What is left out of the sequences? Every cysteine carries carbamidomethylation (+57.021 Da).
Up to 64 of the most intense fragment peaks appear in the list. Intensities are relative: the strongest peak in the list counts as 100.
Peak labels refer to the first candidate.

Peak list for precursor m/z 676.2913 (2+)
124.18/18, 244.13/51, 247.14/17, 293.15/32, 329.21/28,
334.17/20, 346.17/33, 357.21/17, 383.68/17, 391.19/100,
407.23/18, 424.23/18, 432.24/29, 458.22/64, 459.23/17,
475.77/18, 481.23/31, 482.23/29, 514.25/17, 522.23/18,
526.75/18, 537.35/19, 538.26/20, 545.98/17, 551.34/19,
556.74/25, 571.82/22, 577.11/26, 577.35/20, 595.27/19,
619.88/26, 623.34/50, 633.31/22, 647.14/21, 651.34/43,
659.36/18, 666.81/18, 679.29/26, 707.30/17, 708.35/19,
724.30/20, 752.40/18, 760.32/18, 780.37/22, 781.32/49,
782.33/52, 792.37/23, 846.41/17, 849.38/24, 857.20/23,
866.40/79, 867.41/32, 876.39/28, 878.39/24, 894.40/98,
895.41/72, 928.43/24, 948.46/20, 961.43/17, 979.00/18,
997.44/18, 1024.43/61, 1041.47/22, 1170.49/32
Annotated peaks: 391.19 b3, 894.40 b8, 895.41 b8 iso1, 458.22 y3, 1024.43 b9-17, 244.13 b2, 781.32 b7, 1170.49 b10, 293.15 y2-18, 876.39 b8-18, 1041.47 b9, 538.26 b4, 724.30 b6, 577.35 b5-18, 595.27 b5, 961.43 y8, 707.30 b6-17, 459.23 y3 iso1
Sequence: DQFFGEGLFEY (0.99)
Mods: none | Molecular formula: C65H82N12O20 | Explained intensity: 40% | Cleavages seen: 9 of 10 | Taxon: Homo sapiens | Order not fixed by the main ion series: D1-Q2

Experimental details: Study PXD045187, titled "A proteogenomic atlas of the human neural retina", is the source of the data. Species of origin: Homo sapiens. Conditions of this sample: material: neural retina; clinical group: healthy (no visual impairment). The proteins had been digested by chymotrypsin. Spectra were acquired on timsTOF Pro 2. The fragment scans are low resolution (about ±0.5 m/z).